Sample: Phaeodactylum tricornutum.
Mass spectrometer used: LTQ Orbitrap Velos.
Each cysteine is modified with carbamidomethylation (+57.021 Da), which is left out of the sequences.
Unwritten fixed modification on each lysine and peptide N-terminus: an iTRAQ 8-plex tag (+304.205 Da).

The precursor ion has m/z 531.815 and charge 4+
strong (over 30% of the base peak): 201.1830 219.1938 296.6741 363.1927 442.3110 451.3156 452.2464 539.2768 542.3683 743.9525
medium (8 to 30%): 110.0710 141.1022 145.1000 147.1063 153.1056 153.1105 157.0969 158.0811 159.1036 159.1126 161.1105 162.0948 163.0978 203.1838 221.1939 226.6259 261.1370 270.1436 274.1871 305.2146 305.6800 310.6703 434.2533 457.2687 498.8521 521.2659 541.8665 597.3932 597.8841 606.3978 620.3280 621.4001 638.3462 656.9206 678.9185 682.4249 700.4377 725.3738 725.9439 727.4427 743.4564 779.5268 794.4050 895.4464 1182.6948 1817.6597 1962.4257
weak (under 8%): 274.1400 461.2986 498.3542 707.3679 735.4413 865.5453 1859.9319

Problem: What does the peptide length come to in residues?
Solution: It has 11 residues.

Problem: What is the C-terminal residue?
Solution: The residue is lysine (K).

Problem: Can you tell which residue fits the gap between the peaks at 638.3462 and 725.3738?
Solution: That is a gap of 87.0276, so it matches serine (S) (residue mass 87.0320).

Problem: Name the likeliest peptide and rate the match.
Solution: M[Oxidation]SVSSTQSLKK, almost certain, 99%

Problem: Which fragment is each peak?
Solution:
mz,ion
451.3156,y(1)
442.3110,y(2)^2
498.8521,y(3)^2
542.3683,y(4)^2
606.3978,y(5)^2
656.9206,y(6)^2
700.4377,y(7)^2
743.9525,y(8)^2
452.2464,b(1)
539.2768,b(2)
638.3462,b(3)
725.3738,b(4)
597.3932,y(5)-H2O^2
597.8841,y(5)-NH3^2
735.4413,y(8)-NH3^2
521.2659,b(2)-H2O
707.3679,b(4)-H2O
794.4050,b(5)-H2O
895.4464,b(6)-H2O
274.1400,int. SVS
305.2146,whole tag

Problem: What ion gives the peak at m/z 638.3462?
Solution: m/z 638.3462 corresponds to b(3), i.e. the first 3 residues (MSV), charge 1+.

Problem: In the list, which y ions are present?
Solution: y1, y2, y3, y4, y5, y6, y7 and y8.